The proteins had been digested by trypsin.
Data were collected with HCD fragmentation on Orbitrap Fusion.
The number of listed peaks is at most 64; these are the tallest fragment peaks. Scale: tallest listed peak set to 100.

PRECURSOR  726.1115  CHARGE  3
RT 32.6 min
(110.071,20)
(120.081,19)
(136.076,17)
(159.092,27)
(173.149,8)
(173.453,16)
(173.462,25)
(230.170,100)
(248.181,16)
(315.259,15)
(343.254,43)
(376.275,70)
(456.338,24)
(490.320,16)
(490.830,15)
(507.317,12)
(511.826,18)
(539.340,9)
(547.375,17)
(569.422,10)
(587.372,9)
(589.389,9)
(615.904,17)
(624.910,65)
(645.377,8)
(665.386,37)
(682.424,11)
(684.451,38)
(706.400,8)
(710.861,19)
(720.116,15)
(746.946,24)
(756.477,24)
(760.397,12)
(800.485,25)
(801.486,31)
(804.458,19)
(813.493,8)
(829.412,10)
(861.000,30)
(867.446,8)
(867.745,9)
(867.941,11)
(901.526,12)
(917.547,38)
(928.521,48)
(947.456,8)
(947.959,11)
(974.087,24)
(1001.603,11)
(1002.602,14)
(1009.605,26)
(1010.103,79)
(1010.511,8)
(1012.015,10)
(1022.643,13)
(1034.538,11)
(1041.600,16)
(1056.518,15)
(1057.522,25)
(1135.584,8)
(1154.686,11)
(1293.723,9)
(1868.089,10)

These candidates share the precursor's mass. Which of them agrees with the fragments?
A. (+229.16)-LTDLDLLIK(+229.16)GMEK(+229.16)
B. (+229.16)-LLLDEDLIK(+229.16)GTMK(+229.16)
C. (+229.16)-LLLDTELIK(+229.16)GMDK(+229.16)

Choice B, (+229.16)-LLLDEDLIK(+229.16)GTMK(+229.16). Tally of matched b and y ions: 3 for A, 20 for B and 9 for C.

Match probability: 99%
Peak assignments: {"230.17": "intact tag", "315.26": "a1", "343.25": "b1", "376.28": "y1", "456.34": "b2", "507.32": "y2", "511.83": "y5^2+", "569.42": "b3", "615.90": "y7-H2O^2+", "624.91": "y7^2+", "665.39": "y4", "682.42": "y8^2+", "684.45": "b4", "720.12": "parent-H2O^3+", "746.95": "y9^2+", "756.48": "b9^2+", "804.46": "y10^2+", "813.49": "b5", "861.00": "y11^2+", "917.55": "y12^2+", "928.52": "b6", "1022.64": "y5", "1041.60": "b7", "1154.69": "b8"}